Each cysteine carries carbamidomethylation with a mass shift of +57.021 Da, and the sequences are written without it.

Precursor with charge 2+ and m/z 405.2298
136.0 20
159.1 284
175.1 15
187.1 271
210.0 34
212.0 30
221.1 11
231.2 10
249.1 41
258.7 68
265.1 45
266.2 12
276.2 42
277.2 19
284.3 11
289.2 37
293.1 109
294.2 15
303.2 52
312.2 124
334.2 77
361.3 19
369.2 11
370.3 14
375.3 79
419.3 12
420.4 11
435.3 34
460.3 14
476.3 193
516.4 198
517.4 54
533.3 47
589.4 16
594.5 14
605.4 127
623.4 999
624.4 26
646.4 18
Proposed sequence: SVFTVTR
Certainty: near certain, 99%
PTMs: none; Calculated mass: 808.4443 Da; Intensity explained: 78%; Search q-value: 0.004; Precursor neutral mass: 808.445 Da; Termini: one end was not made by the enzyme; Order taken from the database: S1-V2, T6-R7
Assignments: 623.4 (y5); 159.1 (a2); 187.1 (b2); 516.4 (b5-H2O); 476.3 (y4); 605.4 (y5-H2O); 312.2 (y5++); 375.3 (y3); 334.2 (b3); 303.2 (y5-H2O++); 276.2 (y2); 435.3 (b4); 624.4 (y5 isotope)

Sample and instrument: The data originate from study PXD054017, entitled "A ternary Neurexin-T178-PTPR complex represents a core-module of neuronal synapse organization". Species listed for the study: Mus musculus and Rattus norvegicus. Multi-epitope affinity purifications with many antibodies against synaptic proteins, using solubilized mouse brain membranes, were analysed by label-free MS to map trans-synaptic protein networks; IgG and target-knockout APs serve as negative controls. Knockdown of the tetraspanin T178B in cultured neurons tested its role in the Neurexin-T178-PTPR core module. Brain or neuron membrane fractions solubilized in CL-91, affinity-purified, run briefly on SDS-PAGE, lanes cut in two sections, in-gel trypsin digest; nanoLC C18, acetic acid/acetonitrile gradient, Orbitrap Elite (CID top10) or Q Exactive HF-X (HCD top25), positive mode. The sample: material: brain membrane fraction; treatment: affinity purification with anti-NRX1-3; method: Orbitrap Elite, CID top10. Enzyme used for proteolysis: trypsin. Low-resolution MS/MS; allow 0.5 m/z on fragment masses.